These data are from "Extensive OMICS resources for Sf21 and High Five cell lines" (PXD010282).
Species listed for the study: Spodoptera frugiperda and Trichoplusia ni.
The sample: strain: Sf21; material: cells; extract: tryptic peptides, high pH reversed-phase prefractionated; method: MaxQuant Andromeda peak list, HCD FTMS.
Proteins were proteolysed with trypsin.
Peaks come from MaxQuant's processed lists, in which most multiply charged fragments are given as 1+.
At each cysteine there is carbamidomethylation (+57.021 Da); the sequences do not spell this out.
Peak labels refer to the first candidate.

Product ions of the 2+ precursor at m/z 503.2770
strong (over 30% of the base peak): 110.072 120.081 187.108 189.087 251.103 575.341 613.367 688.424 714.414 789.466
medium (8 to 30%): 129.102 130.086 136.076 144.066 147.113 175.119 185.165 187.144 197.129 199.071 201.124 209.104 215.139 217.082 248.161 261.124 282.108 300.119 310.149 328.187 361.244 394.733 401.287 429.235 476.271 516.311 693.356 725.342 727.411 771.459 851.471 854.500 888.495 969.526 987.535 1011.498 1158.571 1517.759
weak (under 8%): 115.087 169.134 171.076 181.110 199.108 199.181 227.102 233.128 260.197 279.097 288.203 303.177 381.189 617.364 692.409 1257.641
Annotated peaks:
- 789.466: y7
- 575.341: y5
- 189.087: a2
- 688.424: y6
- 147.113: y1
- 129.102: y1-H2O
- 300.119: b3-H2O
- 476.271: y4
- 248.161: y2
- 217.082: b2
- 130.086: y1-NH3
- 199.071: b2-H2O
- 361.244: y3
- 771.459: y7-H2O
- 429.235: int(TLVD)
- 328.187: int(LVD)
Rank 1: DTTLVDITK
Reliability: firm
Chemical formula: C43H76N10O17; Share of listed intensity explained: 37%; Precursor neutral mass: 1004.539 Da; Order not shown by the fragments: D1-T2